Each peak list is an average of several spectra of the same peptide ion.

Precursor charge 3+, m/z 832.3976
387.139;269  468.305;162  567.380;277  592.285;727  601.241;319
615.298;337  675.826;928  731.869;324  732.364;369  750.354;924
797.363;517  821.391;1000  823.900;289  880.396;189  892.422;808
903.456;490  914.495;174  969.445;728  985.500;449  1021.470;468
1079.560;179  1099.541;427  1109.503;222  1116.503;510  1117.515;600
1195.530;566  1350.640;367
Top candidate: LEAGDDPVTAFIASSEAASAGAESTK (prob. 0.90)
PTMs: none | Elemental formula: C105H167N27O43 | Calculated monoisotopic mass: 2494.1711 Da | Matched intensity: 58% | Bonds covered: 10 of 25
Fragment ions: 592.285: y6, 601.241: b6, 750.354: y8, 797.363: b8, 821.391: y9, 880.396: b9-H2O, 892.422: y10, 969.445: b10, 1021.470: y11, 1116.503: b11, 1117.515: b11 13C, 1195.530: y13

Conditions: The sample material stems from Zea mays. Fragmentation method: CID.